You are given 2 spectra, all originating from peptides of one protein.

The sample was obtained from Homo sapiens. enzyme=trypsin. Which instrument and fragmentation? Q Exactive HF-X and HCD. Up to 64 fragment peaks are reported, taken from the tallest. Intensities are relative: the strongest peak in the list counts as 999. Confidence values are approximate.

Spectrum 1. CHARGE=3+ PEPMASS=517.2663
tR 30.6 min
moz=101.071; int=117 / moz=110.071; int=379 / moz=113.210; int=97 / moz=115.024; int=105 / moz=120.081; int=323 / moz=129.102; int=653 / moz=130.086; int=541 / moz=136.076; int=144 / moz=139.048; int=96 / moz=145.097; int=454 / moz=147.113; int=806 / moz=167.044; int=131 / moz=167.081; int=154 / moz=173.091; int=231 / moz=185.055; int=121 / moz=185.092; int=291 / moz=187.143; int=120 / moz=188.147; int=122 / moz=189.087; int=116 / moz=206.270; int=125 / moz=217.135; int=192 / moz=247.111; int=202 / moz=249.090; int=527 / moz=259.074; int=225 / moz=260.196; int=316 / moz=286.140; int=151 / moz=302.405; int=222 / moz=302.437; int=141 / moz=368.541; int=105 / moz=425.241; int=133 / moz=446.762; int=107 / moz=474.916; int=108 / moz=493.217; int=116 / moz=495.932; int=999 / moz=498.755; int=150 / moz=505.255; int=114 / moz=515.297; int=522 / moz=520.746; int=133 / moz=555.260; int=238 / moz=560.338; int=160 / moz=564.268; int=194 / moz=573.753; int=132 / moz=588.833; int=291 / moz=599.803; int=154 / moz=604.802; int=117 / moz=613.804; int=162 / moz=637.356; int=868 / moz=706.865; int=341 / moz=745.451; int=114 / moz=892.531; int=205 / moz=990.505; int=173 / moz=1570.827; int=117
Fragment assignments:
  110.071 imm. H
  120.081 imm. F
  129.102 y(1)-H2O
  130.086 y(1)-NH3
  147.113 y(1)
  249.090 a(2)
  259.074 b(2)-H2O
  260.196 y(2)
  425.241 y(10)+++
  446.762 y(7)++
  495.932 precursor-CH4SO+++
  515.297 y(8)++
  560.338 y(5)
  588.833 y(9)++
  637.356 y(10)++
  745.451 y(6)
  892.531 y(7)
Proposed sequence: M[Oxidation]EPFHFK[Carbamidomethyl]NSVIK, probability 0.90

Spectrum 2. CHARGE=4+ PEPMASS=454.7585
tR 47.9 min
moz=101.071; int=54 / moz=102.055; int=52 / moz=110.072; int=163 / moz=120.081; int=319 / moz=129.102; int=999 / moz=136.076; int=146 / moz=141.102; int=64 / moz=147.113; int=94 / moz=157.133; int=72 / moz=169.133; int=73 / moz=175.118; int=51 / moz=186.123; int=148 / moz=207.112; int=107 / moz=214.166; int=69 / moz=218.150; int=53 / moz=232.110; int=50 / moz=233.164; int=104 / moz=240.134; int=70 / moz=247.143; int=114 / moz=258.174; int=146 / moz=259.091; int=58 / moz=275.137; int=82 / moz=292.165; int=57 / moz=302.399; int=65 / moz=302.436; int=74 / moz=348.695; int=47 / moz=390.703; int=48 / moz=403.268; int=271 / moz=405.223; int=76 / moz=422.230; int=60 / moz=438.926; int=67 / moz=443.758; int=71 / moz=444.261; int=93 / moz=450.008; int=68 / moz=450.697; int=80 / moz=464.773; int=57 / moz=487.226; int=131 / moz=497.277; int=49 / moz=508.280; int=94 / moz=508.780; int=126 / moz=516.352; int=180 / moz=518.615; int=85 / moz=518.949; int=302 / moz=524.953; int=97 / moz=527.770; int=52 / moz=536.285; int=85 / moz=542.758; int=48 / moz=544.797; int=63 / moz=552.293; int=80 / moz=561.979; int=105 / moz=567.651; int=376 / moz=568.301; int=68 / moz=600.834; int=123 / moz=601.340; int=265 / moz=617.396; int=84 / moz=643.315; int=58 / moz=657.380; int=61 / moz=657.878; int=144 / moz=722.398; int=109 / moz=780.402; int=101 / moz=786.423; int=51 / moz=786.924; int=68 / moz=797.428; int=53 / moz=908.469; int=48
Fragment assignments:
  101.071 imm. Q
  110.072 imm. H
  120.081 imm. F
  129.102 y(1)-H2O
  136.076 imm. Y
  147.113 y(1)
  218.150 y(2)
  275.137 b(2)-NH3
  292.165 b(2)
  348.695 b(6)++
  403.268 y(3)
  405.223 internal PVAH
  422.230 b(7)++
  516.352 y(4)
  527.770 b(9)-NH3++
  536.285 b(9)++
  552.293 internal PVAHF
  617.396 y(5)
Proposed sequence: KYPVAHFIDQTLK[Carbamidomethyl]AK, probability 0.90

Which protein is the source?
Plasma protease C1 inhibitor (SERPING1, P05155).

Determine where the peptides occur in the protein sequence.
MEPFHFKNSVIK (310-321), KYPVAHFIDQTLKAK (329-343).

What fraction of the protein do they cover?
covered=27; length=500 residues; coverage=5%